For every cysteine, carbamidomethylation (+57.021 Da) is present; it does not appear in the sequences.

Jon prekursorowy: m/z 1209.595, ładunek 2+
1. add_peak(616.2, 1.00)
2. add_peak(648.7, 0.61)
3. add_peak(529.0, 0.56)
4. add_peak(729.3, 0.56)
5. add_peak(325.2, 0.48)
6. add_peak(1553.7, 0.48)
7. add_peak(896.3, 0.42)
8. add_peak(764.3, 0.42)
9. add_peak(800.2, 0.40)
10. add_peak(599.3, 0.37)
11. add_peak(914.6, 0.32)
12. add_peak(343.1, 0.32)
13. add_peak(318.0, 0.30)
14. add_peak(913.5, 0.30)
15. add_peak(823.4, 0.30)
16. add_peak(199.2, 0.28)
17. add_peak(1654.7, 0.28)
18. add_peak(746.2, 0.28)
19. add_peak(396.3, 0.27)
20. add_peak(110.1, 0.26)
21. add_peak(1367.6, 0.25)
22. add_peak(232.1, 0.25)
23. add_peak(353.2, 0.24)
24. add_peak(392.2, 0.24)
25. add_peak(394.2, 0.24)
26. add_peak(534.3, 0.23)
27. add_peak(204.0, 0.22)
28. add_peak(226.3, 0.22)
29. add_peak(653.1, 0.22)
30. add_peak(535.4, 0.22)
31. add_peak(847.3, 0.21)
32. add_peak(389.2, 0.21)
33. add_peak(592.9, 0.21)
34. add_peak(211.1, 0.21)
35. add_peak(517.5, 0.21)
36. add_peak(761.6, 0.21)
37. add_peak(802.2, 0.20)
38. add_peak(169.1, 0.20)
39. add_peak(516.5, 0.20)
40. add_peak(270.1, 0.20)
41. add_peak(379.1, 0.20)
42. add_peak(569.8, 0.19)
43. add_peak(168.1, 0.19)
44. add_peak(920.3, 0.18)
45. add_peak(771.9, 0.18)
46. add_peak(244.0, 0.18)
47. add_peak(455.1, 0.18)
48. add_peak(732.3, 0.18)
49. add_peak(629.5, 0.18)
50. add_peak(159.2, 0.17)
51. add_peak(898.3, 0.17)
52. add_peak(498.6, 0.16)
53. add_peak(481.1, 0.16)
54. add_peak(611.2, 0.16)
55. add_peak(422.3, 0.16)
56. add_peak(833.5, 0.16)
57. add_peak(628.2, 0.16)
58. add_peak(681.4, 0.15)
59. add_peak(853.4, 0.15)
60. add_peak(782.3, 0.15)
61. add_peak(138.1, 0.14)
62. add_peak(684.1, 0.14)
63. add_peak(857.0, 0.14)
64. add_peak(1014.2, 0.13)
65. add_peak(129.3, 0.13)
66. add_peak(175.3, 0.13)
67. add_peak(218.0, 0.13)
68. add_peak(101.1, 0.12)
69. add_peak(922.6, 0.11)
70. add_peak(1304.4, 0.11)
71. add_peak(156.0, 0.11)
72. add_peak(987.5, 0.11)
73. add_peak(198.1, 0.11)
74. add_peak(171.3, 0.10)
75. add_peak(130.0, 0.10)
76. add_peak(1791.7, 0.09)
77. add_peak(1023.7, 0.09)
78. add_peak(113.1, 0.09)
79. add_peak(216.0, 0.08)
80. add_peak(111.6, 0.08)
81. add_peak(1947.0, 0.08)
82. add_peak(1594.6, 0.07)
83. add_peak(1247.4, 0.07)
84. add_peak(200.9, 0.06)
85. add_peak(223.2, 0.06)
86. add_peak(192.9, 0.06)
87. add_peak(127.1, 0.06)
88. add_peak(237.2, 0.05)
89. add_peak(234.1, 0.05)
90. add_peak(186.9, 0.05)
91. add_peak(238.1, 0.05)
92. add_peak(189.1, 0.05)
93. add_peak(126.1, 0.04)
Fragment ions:
232.1  y2 +GR
392.2  y3 +C
529.0  y4 +H
616.2  y5 +S
729.3  y6 +L
800.2  y7 +A
913.5  y8 +L
1367.6  y12
1553.7  y14 +GE
1654.7  y15 +T
1791.7  y16 +H
896.3  y16++
199.2  b2 +VV
343.1  b4 +GS
764.3  b8
1247.4  b13
1014.2  b20++
782.3  y7-H2O
325.2  b4-H2O
599.3  a7
110.1  immonium H
Candidate: VVGSVGQHTGEPVEELALSHCGR
Assignment confidence: 0.99
Could also be: none
Mods: only the fixed ones
Molecular formula: C101H164N32O35S
Monoisotopic mass: 2417.1758 Da
Cleavages seen: 14 of 22
Measured neutral mass: 2417.175 Da
Order not fixed by the main ion series: G3-S4, V5-Q7, G10-E11, P12-V13, G22-R23

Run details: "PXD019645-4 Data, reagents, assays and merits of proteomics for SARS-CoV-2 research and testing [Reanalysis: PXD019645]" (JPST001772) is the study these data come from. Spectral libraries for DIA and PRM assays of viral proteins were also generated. Protein digestion was performed with trypsin. The instrument in this experiment was Orbitrap Fusion Lumos. Low-resolution MS/MS; allow 0.5 m/z on fragment masses.